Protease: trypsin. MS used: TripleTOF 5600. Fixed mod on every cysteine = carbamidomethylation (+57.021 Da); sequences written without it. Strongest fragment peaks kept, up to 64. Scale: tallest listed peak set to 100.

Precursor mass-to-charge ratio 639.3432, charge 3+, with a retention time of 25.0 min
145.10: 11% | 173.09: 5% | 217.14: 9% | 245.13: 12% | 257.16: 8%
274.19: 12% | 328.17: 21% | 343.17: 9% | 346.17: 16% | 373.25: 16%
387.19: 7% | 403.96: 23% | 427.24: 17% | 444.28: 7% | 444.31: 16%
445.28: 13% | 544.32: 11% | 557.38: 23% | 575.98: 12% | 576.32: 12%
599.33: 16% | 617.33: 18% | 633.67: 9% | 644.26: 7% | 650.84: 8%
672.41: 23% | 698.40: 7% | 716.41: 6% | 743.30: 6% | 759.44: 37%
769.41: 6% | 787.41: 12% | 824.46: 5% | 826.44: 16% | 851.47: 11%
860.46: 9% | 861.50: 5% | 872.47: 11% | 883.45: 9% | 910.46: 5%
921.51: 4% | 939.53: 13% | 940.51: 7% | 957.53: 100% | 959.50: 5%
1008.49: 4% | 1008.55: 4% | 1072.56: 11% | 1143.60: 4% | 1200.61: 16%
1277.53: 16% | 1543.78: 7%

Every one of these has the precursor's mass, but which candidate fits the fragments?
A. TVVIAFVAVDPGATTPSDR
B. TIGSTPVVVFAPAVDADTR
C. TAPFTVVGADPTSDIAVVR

Answer: C

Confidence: almost certain
Peak labels: [(957.53, "y9+"), (759.44, "y7+"), (557.38, "y5+"), (672.41, "y6+"), (617.33, "b6+"), (1200.61, "y12+"), (373.25, "y3+"), (599.33, "b6-H2O+"), (826.44, "b9-H2O+"), (939.53, "y9-H2O+"), (245.13, "int PF"), (274.19, "y2+"), (872.47, "y17++"), (1072.56, "y10+"), (145.10, "a2+"), (544.32, "int PFTVV"), (217.14, "int PF-CO"), (633.67, "precursor-NH3+++"), (257.16, "y2-NH3+"), (698.40, "b7-H2O+"), (1543.78, "b16+"), (940.51, "y9-NH3+"), (959.50, "b10+"), (173.09, "b2+"), (1143.60, "y11+")]